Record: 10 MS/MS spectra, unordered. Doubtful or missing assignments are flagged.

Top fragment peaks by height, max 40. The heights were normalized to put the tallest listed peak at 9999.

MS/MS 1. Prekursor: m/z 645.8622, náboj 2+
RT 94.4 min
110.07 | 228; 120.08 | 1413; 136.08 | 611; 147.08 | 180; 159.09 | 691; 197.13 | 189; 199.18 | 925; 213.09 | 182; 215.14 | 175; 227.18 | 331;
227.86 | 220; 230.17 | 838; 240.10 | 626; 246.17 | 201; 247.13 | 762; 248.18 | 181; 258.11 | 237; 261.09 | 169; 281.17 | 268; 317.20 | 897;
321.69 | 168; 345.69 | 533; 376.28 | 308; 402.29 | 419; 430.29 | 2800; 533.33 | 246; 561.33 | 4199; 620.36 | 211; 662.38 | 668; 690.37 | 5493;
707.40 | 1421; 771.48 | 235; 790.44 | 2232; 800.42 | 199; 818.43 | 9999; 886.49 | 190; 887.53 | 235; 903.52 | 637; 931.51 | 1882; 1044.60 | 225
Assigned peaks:
247.13: y2
317.20: b1
430.29: b2
561.33: b3
690.37: b4
818.43: b5
931.51: b6
1044.60: b7
800.42: b5-18
402.29: a2
533.33: a3
662.38: a4
790.44: a5
903.52: a6
199.18: int. LL-28
227.18: int. LL
240.10: int. EQ-18
258.11: int. EQ
261.09: int. ME
230.17: whole tag
Proposed peptide: (+229.16)-SIMEQLLLD
Confidence in the match: 0.99
Competing matches: n/a

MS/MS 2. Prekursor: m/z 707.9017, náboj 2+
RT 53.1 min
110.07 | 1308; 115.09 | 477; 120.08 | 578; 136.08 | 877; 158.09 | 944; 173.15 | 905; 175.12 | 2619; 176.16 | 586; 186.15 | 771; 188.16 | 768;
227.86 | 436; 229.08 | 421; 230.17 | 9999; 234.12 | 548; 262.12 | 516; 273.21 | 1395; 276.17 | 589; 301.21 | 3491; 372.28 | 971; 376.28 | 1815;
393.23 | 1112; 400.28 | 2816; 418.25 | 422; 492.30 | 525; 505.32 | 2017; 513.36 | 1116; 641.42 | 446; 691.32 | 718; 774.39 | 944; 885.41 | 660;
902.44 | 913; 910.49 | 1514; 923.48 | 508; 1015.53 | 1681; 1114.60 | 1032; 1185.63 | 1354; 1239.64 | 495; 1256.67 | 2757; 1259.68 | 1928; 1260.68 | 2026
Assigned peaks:
376.28: y1
505.32: y2
774.39: y5
902.44: y6
1015.53: y7
1114.60: y8
301.21: b1
400.28: b2
513.36: b3
641.42: b4
910.49: b7
885.41: y6-17
273.21: a1
372.28: a2
230.17: whole tag
Proposed peptide: (+229.16)-AVLQD(-18.01)GDEK(+229.16)
Confidence in the match: 0.50
Competing matches: (+229.16)-AVLQDGD(-18.01)EK(+229.16) (prob. 0.35)
Localization is not certain.

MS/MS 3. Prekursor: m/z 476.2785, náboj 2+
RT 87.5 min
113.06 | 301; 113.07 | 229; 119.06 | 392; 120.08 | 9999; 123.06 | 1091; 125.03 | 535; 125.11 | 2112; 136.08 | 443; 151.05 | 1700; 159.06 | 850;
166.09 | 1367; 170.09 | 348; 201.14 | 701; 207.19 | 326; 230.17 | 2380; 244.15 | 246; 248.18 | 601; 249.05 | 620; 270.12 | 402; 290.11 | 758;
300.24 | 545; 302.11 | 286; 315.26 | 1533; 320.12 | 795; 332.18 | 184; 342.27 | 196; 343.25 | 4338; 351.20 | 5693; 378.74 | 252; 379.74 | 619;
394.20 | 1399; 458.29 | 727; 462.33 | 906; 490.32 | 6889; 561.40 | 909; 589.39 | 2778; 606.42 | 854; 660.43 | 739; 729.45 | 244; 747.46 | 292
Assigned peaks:
166.09: y1
343.25: b1
490.32: b2
589.39: b3
660.43: b4
729.45: b5
315.26: a1
462.33: a2
561.40: a3
120.08: F immonium
230.17: whole tag
Proposed peptide: (+229.16)-IFVAS(-18.01)GF
Confidence in the match: 0.60
Competing matches: n/a

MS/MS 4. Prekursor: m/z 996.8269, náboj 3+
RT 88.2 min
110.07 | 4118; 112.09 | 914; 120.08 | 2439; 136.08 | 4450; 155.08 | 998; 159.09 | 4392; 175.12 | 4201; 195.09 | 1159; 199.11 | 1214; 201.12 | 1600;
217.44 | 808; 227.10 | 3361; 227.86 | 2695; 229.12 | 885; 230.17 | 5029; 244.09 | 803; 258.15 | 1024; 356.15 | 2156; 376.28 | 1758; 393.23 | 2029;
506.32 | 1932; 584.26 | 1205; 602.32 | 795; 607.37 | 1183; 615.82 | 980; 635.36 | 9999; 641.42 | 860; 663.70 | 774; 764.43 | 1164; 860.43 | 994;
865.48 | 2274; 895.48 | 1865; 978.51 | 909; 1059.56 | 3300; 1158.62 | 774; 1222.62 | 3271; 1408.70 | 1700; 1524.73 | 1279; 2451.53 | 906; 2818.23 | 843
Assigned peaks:
175.12: y1
764.43: y6
865.48: y7
1059.56: y9
1408.70: y11
393.23: b1
506.32: b2
635.36: b3
895.48: b5
1222.62: b8
978.51: b6-18
607.37: a3
195.09: int. GH
199.11: int. TP
201.12: int. ID-28
227.10: int. EP
229.12: int. ID
356.15: int. PEE
584.26: int. PEEID
110.07: H immonium
112.09: R-17 immonium
136.08: Y immonium
159.09: W immonium
230.17: whole tag
Proposed peptide: (+229.16)-YLEPYTPEEIDWYGHTYLEAIR via the M+1 peak
Confidence in the match: 0.90
Competing matches: n/a

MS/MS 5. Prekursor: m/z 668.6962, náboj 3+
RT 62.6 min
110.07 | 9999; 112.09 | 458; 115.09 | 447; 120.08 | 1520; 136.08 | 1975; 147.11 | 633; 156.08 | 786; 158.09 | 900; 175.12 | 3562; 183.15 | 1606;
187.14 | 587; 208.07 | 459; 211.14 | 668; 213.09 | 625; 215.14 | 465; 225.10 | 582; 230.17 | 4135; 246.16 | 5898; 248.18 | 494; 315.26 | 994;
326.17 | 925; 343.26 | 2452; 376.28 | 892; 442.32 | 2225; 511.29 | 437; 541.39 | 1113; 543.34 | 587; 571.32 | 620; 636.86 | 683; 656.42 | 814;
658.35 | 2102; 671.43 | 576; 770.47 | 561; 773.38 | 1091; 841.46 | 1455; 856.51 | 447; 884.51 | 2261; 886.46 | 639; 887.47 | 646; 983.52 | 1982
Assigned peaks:
175.12: y1
246.16: y2
571.32: y5
658.35: y6
773.38: y7
886.46: y8
983.52: y9
343.26: b1
442.32: b2
541.39: b3
656.42: b4
770.47: b6
884.51: b7
511.29: b8^2
158.09: y1-17
315.26: a1
856.51: a7
183.15: int. PL-28
211.14: int. PL
326.17: int. PLD
110.07: H immonium
112.09: R-17 immonium
230.17: whole tag
887.47: y8 13C
Proposed peptide: (+229.16)-LVVN(+0.98)GGNHPLDSPIDAR
Confidence in the match: 0.98
Competing matches: n/a

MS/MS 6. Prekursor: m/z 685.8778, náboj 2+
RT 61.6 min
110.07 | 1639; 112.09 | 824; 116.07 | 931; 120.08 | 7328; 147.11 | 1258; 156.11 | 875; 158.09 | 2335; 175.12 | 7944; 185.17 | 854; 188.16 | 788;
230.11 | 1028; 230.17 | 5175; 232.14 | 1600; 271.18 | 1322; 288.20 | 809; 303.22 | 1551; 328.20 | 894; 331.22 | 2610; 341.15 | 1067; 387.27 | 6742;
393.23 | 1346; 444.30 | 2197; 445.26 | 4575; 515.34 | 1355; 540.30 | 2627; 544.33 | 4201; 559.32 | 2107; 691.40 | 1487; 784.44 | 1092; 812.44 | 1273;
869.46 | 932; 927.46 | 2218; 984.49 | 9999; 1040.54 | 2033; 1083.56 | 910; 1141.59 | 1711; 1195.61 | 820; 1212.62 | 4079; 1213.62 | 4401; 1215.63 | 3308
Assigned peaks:
175.12: y1
288.20: y2
387.27: y3
559.32: y5
927.46: y9
1040.54: y10
331.22: b1
444.30: b2
515.34: b3
812.44: b6
869.46: b7
984.49: b8
1083.56: b9
158.09: y1-17
271.18: y2-17
303.22: a1
784.44: a6
112.09: R-17 immonium
230.17: whole tag
Proposed peptide: (+229.16)-TLAD(-18.01)AEGDVLR
Confidence in the match: 0.80
Competing matches: (+229.16)-TLADAE(-18.01)GDVLR (prob. 0.10)
Localization is not certain.

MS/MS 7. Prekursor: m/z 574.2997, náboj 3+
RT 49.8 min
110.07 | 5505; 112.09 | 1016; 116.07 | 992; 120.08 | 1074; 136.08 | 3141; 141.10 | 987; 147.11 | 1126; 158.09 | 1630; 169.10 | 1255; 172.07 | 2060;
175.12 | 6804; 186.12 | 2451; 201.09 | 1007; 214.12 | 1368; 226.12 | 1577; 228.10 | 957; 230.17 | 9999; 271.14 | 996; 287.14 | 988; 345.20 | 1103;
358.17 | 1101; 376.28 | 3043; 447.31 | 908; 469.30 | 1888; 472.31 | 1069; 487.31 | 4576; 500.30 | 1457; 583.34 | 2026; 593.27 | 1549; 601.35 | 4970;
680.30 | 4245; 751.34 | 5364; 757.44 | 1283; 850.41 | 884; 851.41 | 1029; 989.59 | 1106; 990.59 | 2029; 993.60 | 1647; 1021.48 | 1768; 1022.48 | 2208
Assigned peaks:
175.12: y1
593.27: y5
680.30: y6
751.34: y7
850.41: y8
1021.48: y10
487.31: b2
601.35: b3
757.44: b5
158.09: y1-17
287.14: y2-17
358.17: y3-17
469.30: b2-18
583.34: b3-18
172.07: int. GN
186.12: int. NV-28
201.09: int. AE
214.12: int. NV
271.14: int. NVG
472.31: int. K(+229.16)N
112.09: R-17 immonium
230.17: whole tag
1022.48: y10 13C
Proposed peptide: EK(+229.16)NVGNVASSMAER
Confidence in the match: 0.99
Competing matches: n/a

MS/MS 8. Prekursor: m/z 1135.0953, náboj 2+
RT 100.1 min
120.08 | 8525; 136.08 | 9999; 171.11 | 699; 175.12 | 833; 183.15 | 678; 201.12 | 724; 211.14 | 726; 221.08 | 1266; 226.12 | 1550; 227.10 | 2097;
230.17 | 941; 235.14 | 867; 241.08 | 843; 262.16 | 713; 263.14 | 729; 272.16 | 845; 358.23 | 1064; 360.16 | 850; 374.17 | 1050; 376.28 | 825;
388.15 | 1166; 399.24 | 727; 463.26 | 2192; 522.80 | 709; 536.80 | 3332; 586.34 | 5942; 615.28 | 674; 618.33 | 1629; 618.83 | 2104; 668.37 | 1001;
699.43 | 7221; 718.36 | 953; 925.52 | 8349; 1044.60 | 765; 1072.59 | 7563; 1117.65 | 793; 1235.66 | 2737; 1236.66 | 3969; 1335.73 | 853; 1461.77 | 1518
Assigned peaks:
221.08: y2
358.23: b1
586.34: b3
699.43: b4
925.52: b6
1072.59: b7
1235.66: b8
1044.60: a7
171.11: int. AV
183.15: int. LP-28
201.12: int. VT
211.14: int. LP
227.10: int. PE
235.14: int. YV-28
263.14: int. YV
272.16: int. AVT
374.17: int. PEF
120.08: F immonium
136.08: Y immonium
230.17: whole tag
1236.66: b8 13C
Proposed peptide: (+229.16)-QIDLPEFYVGSVLAVTSSD
Confidence in the match: 0.90
Competing matches: n/a

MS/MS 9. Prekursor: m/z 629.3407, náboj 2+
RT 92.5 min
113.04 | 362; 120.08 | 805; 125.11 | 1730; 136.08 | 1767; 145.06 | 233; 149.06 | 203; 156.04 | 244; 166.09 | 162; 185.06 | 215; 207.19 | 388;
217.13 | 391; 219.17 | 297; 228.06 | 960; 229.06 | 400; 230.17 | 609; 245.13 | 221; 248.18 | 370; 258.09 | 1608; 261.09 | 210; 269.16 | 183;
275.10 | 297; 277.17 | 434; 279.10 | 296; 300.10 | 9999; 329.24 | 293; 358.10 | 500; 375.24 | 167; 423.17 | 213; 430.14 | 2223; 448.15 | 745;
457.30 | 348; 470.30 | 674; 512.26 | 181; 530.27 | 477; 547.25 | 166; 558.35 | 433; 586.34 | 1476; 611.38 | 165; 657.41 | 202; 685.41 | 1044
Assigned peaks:
166.09: y1
329.24: b1
457.30: b2
586.34: b3
685.41: b4
558.35: a3
657.41: a4
120.08: F immonium
136.08: Y immonium
230.17: whole tag
Proposed peptide: (+229.16)-VQEVPFYF
Confidence in the match: 0.70
Competing matches: n/a

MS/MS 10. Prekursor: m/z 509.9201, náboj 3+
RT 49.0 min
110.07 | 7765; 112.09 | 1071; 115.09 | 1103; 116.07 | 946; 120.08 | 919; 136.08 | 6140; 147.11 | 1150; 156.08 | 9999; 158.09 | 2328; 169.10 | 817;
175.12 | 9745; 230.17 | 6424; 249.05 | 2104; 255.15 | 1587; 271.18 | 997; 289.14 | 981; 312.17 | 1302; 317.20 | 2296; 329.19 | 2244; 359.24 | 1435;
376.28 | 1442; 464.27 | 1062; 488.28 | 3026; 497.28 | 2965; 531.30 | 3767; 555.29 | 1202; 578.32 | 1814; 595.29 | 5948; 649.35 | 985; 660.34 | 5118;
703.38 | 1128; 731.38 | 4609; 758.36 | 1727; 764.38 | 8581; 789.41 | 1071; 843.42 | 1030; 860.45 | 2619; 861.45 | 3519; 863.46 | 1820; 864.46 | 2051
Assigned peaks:
175.12: y1
329.19: y3
497.28: y5
317.20: b1
595.29: b3
758.36: b4
158.09: y1-17
312.17: y3-17
112.09: R-17 immonium
136.08: Y immonium
230.17: whole tag
Proposed peptide: (+229.16)-SYDYASNPAPGR via the M+1 peak
Confidence in the match: 0.99
Competing matches: n/a

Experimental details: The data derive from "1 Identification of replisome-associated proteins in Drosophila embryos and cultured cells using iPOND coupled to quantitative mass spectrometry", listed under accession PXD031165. Sample origin: Drosophila melanogaster. Recorded for this sample: extract: iPOND streptavidin pull-down of EdU-labelled nascent chromatin; multiplexed conditions: EdU pulse and thymidine chase replicates. The protease here was trypsin. Method used for fragmentation: HCD.